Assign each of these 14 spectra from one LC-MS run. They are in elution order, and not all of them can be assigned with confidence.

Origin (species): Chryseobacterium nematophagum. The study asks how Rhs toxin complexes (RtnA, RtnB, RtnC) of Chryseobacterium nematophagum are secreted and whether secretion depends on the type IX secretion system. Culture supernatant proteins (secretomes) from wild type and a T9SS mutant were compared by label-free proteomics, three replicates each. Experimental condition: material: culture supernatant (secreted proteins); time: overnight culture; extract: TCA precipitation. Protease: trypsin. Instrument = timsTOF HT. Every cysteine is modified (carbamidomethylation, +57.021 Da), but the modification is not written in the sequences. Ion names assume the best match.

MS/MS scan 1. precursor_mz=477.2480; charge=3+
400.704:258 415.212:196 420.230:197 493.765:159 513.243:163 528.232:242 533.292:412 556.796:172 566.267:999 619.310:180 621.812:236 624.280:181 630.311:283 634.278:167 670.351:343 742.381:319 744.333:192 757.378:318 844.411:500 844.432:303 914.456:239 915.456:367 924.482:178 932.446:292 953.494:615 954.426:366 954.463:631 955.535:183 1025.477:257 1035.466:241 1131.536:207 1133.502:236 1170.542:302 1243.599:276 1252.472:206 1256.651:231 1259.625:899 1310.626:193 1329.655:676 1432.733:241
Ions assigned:
566.27 y11 2+
1259.63 y12
844.41 y8
533.29 y5
915.46 y9
670.35 y6
742.38 b8-H2O
757.38 y7
1170.54 b12
630.31 y12 2+
621.81 y12-NH3 2+
1131.54 y11
Likeliest peptide: VAKSEASSHDGTIK
Chance of being right: 0.99
Alternative assignments: none
Calculated monoisotopic mass: 1428.7209 Da
Precursor error: +0.9 ppm
Matched intensity: 41%
Neutral mass: 1428.722 Da
Order taken from the database: V1-A2, S4-E5, D10-T12, I13-K14

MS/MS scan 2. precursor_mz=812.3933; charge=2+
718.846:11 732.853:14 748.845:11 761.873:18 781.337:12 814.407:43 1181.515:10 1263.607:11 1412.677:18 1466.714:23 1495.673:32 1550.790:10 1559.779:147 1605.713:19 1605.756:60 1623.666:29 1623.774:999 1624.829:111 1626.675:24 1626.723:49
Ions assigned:
1623.77 parent
1495.67 y13
1181.52 y10
Likeliest peptide: KGKEGAEEIQEM(+15.99)MK
Chance of being right: 0.30
Alternative assignments: KGKEGAEEIQEMM(+15.99)K [0.25]
These differ only in where the modification sits.
Neutral mass: 1622.772 Da

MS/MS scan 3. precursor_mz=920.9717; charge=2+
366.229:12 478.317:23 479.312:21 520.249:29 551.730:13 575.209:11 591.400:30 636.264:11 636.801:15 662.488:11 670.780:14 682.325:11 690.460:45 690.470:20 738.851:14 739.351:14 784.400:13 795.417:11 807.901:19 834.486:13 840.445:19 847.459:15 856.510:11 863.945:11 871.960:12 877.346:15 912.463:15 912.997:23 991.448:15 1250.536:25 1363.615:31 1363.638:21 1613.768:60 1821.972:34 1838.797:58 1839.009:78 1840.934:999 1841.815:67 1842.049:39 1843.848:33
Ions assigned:
1840.93 parent
1613.77 y14
1363.62 y12
591.40 b5
520.25 y5
1250.54 y11
478.32 b4
690.47 b6
912.46 parent-NH3 2+
991.45 y9
739.35 y13 2+ isotope
738.85 y13 2+
682.33 y12 2+
Likeliest peptide: VKHIIVCGHYNCGGVK
Chance of being right: 0.90
Alternative assignments: none
Calculated monoisotopic mass: 1839.9236 Da
Precursor error: +2.8 ppm
Matched intensity: 67%
Organism: Chryseobacterium nematophagum
Neutral mass: 1839.929 Da
Order taken from the database: V1-K2, G8-N11, C12-K16

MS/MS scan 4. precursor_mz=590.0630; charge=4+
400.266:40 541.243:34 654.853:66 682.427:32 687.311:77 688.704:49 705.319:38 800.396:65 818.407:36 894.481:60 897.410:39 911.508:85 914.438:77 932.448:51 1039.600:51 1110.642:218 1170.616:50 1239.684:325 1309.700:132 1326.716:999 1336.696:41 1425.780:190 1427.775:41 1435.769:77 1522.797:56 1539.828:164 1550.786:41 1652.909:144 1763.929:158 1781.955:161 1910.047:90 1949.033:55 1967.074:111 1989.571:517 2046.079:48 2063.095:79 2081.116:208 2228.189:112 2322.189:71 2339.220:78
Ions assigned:
1326.72 y11
1239.68 y10
1110.64 y9
2081.12 y18
1425.78 y12
1539.83 y13
1781.96 y15
1763.93 y15-H2O
1652.91 y14
1309.70 y11-NH3
2228.19 y19
1967.07 y17
1910.05 y16
911.51 y7
2063.10 y18-H2O
687.31 b6-H2O
914.44 b8-H2O
654.85 y11-H2O 2+
800.40 b7-H2O
894.48 y7-NH3
1522.80 y13-NH3
932.45 b8
1039.60 y8
400.27 y3
705.32 b6
818.41 b7
Likeliest peptide: EFNGKELNVSEAKPREEKPR
Chance of being right: 0.99
Alternative assignments: none
Calculated monoisotopic mass: 2356.2135 Da
Precursor error: +4.0 ppm
Matched intensity: 76%
Organism: Chryseobacterium nematophagum
Neutral mass: 2356.223 Da
Order taken from the database: P14-E17, K18-R20

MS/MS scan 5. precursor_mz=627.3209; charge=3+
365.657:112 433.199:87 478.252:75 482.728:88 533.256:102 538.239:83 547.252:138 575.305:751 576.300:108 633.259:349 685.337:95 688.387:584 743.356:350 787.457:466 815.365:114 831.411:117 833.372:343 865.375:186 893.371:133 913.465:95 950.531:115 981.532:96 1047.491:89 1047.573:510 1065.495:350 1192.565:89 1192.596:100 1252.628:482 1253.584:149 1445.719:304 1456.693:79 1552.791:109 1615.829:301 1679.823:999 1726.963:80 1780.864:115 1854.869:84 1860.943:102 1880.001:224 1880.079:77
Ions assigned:
1679.82 y15
575.31 y5
688.39 y6
1047.57 y9
787.46 y7
633.26 PHHGGM(+15.99) internal
833.37 b8
1445.72 y13
1615.83 y15-CH4SO
547.25 b10 2+
831.41 y15-H2O 2+
950.53 y8
1780.86 y16
815.37 b8-H2O
1192.57 b11
538.24 b10-H2O 2+
478.25 y4
Likeliest peptide: VTPHHGGM(+15.99)PYVLPTETK
Chance of being right: 0.99
Alternative assignments: none
Calculated monoisotopic mass: 1878.9298 Da
Precursor error: +5.9 ppm
Matched intensity: 62%
Organism: Chryseobacterium nematophagum
Neutral mass: 1878.941 Da
Order taken from the database: P3-H4, H5-M8, T14-K17

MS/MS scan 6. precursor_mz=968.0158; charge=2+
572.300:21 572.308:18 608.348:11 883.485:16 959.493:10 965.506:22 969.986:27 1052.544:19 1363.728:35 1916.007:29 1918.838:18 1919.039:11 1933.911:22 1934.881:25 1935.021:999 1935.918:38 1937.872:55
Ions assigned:
1935.02 parent
1363.73 y12
965.51 y8
1052.54 y9
572.31 b5
883.49 b8
608.35 y5
959.49 parent-NH3 2+
Likeliest peptide: LKDNTPTLSTQQFSINK
Chance of being right: 0.90
Alternative assignments: none
Calculated monoisotopic mass: 1934.0109 Da
Precursor error: +3.2 ppm
Matched intensity: 82%
Organism: Chryseobacterium nematophagum
Neutral mass: 1934.017 Da
Order taken from the database: L1-T5, P6-L8, T10-Q12, F13-K17

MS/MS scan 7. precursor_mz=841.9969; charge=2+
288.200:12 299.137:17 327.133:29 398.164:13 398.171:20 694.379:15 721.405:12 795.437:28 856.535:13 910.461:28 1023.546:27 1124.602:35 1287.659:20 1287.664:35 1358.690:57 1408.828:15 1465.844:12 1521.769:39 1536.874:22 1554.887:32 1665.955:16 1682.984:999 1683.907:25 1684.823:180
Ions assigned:
1682.98 parent
1554.89 y15
1536.87 b15
1408.83 b13
856.54 y9
721.41 y14 2+
1465.84 b14
Likeliest peptide: KLIIEDDRVLGGVGAK
Chance of being right: 0.90
Alternative assignments: none
Calculated monoisotopic mass: 1681.9727 Da
Precursor error: +3.9 ppm
Matched intensity: 65%
Organism: Chryseobacterium nematophagum
Neutral mass: 1681.979 Da
Order taken from the database: I3-D7, R8-V13
Likely interfering peptide: YYAYTIDTYKDIR, 2+, precursor 842.92. Ions: b2 327.13, b3 398.17, y6 795.44, y7 910.46, y8 1023.55, y9 1124.60, y10 1287.66, y11 1358.69, y12 1521.77

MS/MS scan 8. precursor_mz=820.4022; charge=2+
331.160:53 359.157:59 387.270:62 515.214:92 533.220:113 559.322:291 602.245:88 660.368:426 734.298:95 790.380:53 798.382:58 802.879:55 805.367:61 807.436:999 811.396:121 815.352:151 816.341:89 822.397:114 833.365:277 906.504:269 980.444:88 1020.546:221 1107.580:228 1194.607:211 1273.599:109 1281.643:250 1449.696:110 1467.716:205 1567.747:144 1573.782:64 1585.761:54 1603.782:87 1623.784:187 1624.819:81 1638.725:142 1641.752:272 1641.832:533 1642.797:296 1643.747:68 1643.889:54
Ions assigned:
807.44 y7
660.37 y6
559.32 y5
833.37 b9
906.50 y8
1281.64 y12
1107.58 y10
1020.55 y9
1194.61 y11
1467.72 y14
815.35 b9-H2O
811.40 parent-H2O 2+
533.22 b6
1449.70 y14-H2O
734.30 b8
515.21 b6-H2O
816.34 b9-NH3
602.25 b7-H2O
387.27 y3
805.37 a9
359.16 b4
331.16 a4
Likeliest peptide: ATGESSSNVFTGDIVR
Chance of being right: 0.99
Alternative assignments: none
Calculated monoisotopic mass: 1638.7849 Da
Precursor error: +3.0 ppm
Matched intensity: 65%
Organism: Chryseobacterium nematophagum
Neutral mass: 1638.790 Da
Order taken from the database: A1-T2, G3-E4, G12-D13, I14-R16

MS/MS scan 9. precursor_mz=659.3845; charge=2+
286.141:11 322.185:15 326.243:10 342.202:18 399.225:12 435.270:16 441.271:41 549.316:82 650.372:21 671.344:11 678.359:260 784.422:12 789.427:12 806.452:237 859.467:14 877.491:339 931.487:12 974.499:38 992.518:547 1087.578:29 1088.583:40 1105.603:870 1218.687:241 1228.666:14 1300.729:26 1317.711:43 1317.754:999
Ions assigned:
1317.75 parent
1105.60 y9
992.52 y8
877.49 y7
678.36 y5
1218.69 y10
806.45 y6
549.32 y4
441.27 b4
1088.58 y9-NH3
974.50 y8-H2O
650.37 parent-H2O 2+
342.20 ILD internal
435.27 y3
322.19 y2
789.43 y6-NH3
326.24 b3
Likeliest peptide: VILDAKENIFR
Chance of being right: 0.99
Alternative assignments: none
Calculated monoisotopic mass: 1316.7452 Da
Precursor error: +7.0 ppm
Matched intensity: 95%
Neutral mass: 1316.754 Da
Order taken from the database: F10-R11

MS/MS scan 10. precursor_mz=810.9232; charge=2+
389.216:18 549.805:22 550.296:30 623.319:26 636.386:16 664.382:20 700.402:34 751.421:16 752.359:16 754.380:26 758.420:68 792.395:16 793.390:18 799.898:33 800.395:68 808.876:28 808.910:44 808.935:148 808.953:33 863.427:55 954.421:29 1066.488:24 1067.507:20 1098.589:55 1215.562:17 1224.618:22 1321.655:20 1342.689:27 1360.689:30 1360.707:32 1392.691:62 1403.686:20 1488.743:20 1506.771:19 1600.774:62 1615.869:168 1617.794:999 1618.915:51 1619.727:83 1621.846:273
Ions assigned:
758.42 y6
1098.59 y9
863.43 b7
1360.69 y11
1342.69 y11-H2O
754.38 y12 2+
549.81 y9 2+
Likeliest peptide: LFFDPKDPAWEKK
Chance of being right: 0.90
Alternative assignments: none
Calculated monoisotopic mass: 1619.8348 Da
Precursor error: -1.8 ppm
Matched intensity: 10%
Organism: Chryseobacterium nematophagum
Neutral mass: 1619.832 Da
Order taken from the database: F3-D4, P5-D7, P8-K13

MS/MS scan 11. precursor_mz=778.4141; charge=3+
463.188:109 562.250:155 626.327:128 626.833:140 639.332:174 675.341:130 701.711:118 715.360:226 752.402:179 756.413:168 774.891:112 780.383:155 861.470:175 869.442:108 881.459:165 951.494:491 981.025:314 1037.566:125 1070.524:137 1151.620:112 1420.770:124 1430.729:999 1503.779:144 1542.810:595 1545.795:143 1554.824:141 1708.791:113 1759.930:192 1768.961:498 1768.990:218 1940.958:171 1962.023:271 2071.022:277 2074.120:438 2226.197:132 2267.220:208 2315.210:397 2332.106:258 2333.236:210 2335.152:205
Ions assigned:
951.49 y8
2074.12 y18
981.03 y17 2+
2333.24 parent
752.40 y6
626.83 b11-H2O 2+ isotope
626.33 b11-H2O 2+
1037.57 y18 2+
1151.62 y10
Likeliest peptide: MQLPQIKDEVSIAQIMTYPK
Chance of being right: 0.90
Alternative assignments: none
Calculated monoisotopic mass: 2332.2171 Da
Precursor error: +1.5 ppm
Matched intensity: 23%
Organism: Chryseobacterium nematophagum
Neutral mass: 2332.220 Da
Order taken from the database: M1-Q2, P4-V10, S11-I12, A13-Q14, I15-K20

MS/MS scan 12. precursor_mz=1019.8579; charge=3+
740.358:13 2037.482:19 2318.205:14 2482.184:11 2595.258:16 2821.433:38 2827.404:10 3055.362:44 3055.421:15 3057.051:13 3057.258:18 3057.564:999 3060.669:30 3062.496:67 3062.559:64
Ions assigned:
3057.56 parent
2821.43 y24
2595.26 y22
2318.21 b20
740.36 y6
2482.18 y21
Likeliest peptide: HVILLDDEGNEFILPKENQIPSDFFK
Chance of being right: 0.60
Alternative assignments: none
Neutral mass: 3056.552 Da

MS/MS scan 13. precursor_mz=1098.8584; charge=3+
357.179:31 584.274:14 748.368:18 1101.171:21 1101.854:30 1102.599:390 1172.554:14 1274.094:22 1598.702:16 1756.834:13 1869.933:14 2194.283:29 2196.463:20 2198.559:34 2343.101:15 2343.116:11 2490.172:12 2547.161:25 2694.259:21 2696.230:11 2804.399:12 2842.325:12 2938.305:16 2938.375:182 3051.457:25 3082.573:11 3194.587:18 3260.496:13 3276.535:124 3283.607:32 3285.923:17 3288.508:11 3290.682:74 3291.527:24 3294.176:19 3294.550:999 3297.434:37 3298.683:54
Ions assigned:
3294.55 parent
2938.38 y25
357.18 b3
3051.46 y26
2547.16 y22
1274.09 y22 2+
2694.26 y23
748.37 b6
2343.10 y20
1869.93 y16
584.27 b5-NH3
1756.83 y15
2490.17 y21
Likeliest peptide: QDIPFFGFTDEQISDYM(+15.99)SNVYKNPPLRG
Chance of being right: 0.90
Alternative assignments: none
Calculated monoisotopic mass: 3293.5339 Da
Precursor error: +5.9 ppm
Matched intensity: 57%
Organism: Chryseobacterium nematophagum
Neutral mass: 3293.553 Da
Order taken from the database: Q1-D2, P4-F5, T9-Q12, S14-G28

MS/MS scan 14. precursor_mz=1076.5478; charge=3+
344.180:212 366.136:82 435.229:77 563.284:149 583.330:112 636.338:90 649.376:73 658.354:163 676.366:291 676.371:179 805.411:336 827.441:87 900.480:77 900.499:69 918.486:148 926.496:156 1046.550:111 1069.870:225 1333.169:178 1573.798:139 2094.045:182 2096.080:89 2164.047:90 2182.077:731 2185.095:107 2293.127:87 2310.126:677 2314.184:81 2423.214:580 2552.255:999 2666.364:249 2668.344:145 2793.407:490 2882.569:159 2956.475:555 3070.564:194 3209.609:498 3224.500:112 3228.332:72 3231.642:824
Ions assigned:
2552.26 y22
2182.08 y19
2310.13 y20
2423.21 b21
2956.48 y25
2793.41 y24
805.41 b7
676.37 b6
1333.17 y23 2+
658.35 b6-H2O
563.28 b5
918.49 b8
1046.55 b9
636.34 y11 2+
2164.05 y19-H2O
2293.13 y20-NH3
435.23 b4
900.48 b8-H2O
Likeliest peptide: GTIYQIELQSDDTVFFVLESHSPIYTPK
Chance of being right: 0.90
Alternative assignments: none
Calculated monoisotopic mass: 3226.6074 Da
Precursor error: +4.4 ppm
Matched intensity: 59%
Neutral mass: 3226.622 Da
Order taken from the database: G1-I3, S10-V17, L18-H21, S22-K28